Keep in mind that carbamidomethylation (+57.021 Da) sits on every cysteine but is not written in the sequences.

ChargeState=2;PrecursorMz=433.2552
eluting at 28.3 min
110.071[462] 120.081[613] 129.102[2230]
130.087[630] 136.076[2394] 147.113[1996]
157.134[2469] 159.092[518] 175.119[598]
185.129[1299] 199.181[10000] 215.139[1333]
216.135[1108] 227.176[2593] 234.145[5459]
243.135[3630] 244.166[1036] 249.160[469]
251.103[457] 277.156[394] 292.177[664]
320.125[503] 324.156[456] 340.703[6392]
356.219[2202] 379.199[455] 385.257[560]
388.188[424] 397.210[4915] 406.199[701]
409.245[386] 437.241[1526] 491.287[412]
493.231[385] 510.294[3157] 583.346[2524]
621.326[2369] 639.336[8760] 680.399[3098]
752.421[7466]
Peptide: ILELYSK, probability 99%
PTMs: none; Calculated mass: 864.4957 Da; Precursor mass error: +0.2 ppm; Share of listed intensity explained: 73%; Backbone bonds with an ion: 6 of 6; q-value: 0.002; Observed mass: 864.496 Da
Labelled peaks:
mz,ion
147.113,y1
234.145,y2
397.210,y3
510.294,y4
639.336,y5
752.421,y6
227.176,b2
356.219,b3
129.102,y1-H2O
130.087,y1-NH3
216.135,y2-H2O
379.199,y3-H2O
621.326,y5-H2O
199.181,a2
215.139,internal LE-CO
243.135,internal LE
249.160,internal LY-CO
251.103,internal YS
277.156,internal LY
388.188,internal ELY-H2O
406.199,internal ELY
493.231,internal ELYS
136.076,immonium Y

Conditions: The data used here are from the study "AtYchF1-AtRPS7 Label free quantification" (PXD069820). The sample derives from Arabidopsis thaliana. The sample: material: whole seedlings; time: 11 days old. Peptides were produced with trypsin as the protease. MS instrument: Orbitrap Fusion Lumos | fragmentation: HCD.